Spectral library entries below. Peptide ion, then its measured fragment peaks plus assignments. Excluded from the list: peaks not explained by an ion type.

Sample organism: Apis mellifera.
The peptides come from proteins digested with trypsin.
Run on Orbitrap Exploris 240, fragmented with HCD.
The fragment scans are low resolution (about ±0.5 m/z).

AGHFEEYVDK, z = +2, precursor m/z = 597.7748
(110.13 999) imm H;
(120.21 60) imm F;
(129.22 448) b2 or y1-H2O;
(136.23 385) imm Y;
(147.21 525) y1;
(238.18 103) a3;
(244.22 144) y2-H2O;
(248.20 191) b3-H2O;
(262.24 817) y2;
(266.18 792) b3;
(361.28 209) y3;
(385.28 172) a4;
(396.25 61) b4-NH3;
(413.27 169) b4;
(514.28 46) a5;
(524.31 222) y4;
(525.28 57) y4 isotope;
(533.79 134) y8++;
(542.32 180) b5;
(562.34 49) y9++;
(643.33 49) a6;
(653.36 142) y5 or b6-H2O;
(671.34 316) b6;
(672.37 98) b6 isotope;
(782.46 143) y6;
(783.44 71) y6 isotope;
(806.45 116) a7;
(834.45 239) b7;
(835.42 86) b7 isotope;
(929.56 350) y7;
(930.53 142) y7 isotope
Conf.: high

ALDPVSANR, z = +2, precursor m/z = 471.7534
(157.19 932) a2 or y1-H2O;
(175.22 184) y1;
(185.20 499) b2;
(272.20 128) a3 or y2-NH3;
(289.21 50) y2;
(300.24 120) b3;
(322.25 110) y6++;
(343.21 56) y3-NH3;
(360.25 104) y3;
(430.24 56) y4-NH3;
(447.30 698) y4;
(448.26 109) y4 isotope;
(546.36 281) y5;
(547.31 109) y5 isotope;
(626.34 84) y6-NH3;
(643.41 999) y6;
(644.38 319) y6 isotope;
(758.41 189) y7;
(759.39 93) y7 isotope
Conf.: high

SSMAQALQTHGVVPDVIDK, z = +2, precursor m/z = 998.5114
(147.23 416) y1;
(244.20 199) y2-H2O;
(262.20 692) y2;
(288.21 291) b3-H2O;
(306.24 207) b3;
(359.23 147) b4-H2O;
(375.34 607) y3;
(377.24 288) b4;
(474.36 354) y4;
(505.26 188) b5;
(558.36 215) b6-H2O;
(576.30 283) b6;
(686.42 999) y6;
(687.39 305) y6 isotope;
(785.47 264) y7;
(817.41 221) b8;
(941.66 268) y9;
(942.61 139) y9 isotope;
(1055.65 140) b10;
(1078.69 236) y10;
(1179.67 177) y11;
(1211.72 403) b12;
(1212.67 175) b12 isotope;
(1310.77 502) b13;
(1311.79 230) b13 isotope;
(1522.82 171) b15
Conf.: high

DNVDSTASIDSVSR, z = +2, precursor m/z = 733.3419
(175.20 161) y1;
(202.12 161) a2;
(212.13 172) b2-H2O;
(230.19 999) b2;
(245.18 55) y2-NH3;
(262.20 94) y2;
(301.21 54) a3;
(311.22 162) b3-H2O;
(329.23 132) b3;
(427.25 82) b4-NH3;
(444.26 64) b4;
(448.28 341) y4;
(449.19 127) y4 isotope;
(563.39 205) y5;
(564.38 49) y5 isotope;
(676.41 122) y6;
(763.47 355) y7;
(764.46 138) y7 isotope;
(834.55 315) y8;
(835.43 79) y8 isotope;
(935.58 214) y9;
(936.52 71) y9 isotope;
(1022.59 295) y10;
(1023.64 139) y10 isotope;
(1119.58 48) y11-H2O;
(1137.61 459) y11;
(1138.59 226) y11 isotope;
(1236.73 57) y12
Conf.: high